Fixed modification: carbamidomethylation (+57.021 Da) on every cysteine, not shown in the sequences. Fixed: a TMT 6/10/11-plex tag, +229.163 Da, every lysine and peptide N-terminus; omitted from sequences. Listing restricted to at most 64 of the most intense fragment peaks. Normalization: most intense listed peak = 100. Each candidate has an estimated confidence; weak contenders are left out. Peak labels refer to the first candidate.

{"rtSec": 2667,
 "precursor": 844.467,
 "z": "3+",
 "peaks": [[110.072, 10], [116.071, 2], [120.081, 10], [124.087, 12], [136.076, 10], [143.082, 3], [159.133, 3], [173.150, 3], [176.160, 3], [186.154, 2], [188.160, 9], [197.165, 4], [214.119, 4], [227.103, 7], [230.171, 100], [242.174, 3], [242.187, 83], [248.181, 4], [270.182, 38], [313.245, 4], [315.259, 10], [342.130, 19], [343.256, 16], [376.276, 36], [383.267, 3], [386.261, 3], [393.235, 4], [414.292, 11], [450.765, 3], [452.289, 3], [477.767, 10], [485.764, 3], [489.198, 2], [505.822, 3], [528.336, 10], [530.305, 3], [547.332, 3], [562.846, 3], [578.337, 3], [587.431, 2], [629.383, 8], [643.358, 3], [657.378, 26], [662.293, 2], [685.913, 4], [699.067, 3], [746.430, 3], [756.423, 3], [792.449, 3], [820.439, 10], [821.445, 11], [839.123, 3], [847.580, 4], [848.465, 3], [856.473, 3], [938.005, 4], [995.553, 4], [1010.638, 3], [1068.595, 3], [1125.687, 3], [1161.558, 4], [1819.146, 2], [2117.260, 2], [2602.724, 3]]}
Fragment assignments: [(376.276, "y1 +K"), (847.580, "y3 +NK"), (1010.638, "y4 +Y"), (505.822, "y4++"), (562.846, "y5++ +N"), (685.913, "y7++ +FV"), (856.473, "y10++ +PED"), (938.005, "y11++ +Y"), (343.256, "b1 +I"), (414.292, "b2 +A"), (528.336, "b3 +N"), (657.378, "b4 +E"), (820.439, "b5 +Y"), (1161.558, "b8 +PED"), (315.259, "a1"), (629.383, "a4"), (792.449, "a5"), (342.130, "int. PED"), (489.198, "int. PEDF"), (120.081, "F immonium"), (136.076, "Y immonium"), (230.171, "intact tag")]
Peptide call: IANEYPEDFVNYNKK 99%
Chemical formula: C108[13C]12H182N23[15N]3O33; Matched intensity: 52%; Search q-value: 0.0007; Organism: Mus musculus; Neutral mass: 2530.379 Da

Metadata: Derived from Mus musculus. Sample conditions: strain: C57BL/6 background; material: tibialis anterior muscle; health: mixed: healthy and Duchenne muscular dystrophy models; time: 80 weeks of age; multiplexed genotypes: wild type, mdx, mdx52 (3 mice each); fraction: IEF fraction 67. For digestion, trypsin was used. Tandem mass spectra were obtained on Q Exactive by means of HCD fragmentation.